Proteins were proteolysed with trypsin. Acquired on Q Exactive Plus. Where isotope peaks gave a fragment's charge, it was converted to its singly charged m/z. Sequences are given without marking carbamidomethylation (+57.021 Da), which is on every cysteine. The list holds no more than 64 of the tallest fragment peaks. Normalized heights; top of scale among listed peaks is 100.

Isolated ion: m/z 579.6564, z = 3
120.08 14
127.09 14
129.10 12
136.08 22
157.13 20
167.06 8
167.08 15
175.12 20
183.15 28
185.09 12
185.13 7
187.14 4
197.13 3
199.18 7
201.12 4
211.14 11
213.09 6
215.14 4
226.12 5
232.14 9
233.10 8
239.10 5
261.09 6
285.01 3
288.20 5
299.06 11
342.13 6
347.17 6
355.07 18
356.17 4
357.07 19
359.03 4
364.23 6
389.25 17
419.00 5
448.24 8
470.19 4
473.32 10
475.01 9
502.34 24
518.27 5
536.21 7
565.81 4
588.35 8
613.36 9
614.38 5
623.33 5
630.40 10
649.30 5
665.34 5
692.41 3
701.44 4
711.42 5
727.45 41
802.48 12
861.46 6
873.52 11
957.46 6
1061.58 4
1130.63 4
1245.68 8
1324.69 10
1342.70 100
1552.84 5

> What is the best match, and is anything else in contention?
{"AIPLPDEQATLDLGKR": "firm, 99%"}

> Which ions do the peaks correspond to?
157.13: a2
175.12: y1
185.13: b2
342.13: int PDE
470.19: int PDEQ
473.32: y4
565.81: y10^2
588.35: y5
623.33: y11^2
701.44: y6
802.48: y7
873.52: y8
1130.63: y10
1324.69: y12-18
1342.70: y12
1552.84: y14

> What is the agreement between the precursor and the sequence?
The deviation from the calculated m/z of 579.6562 is +0.3 ppm.

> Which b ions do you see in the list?
b2.

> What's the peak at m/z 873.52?
The peak at m/z 873.52 is the ion y8, which here means the last 8 residues (ATLDLGKR), charge 1+.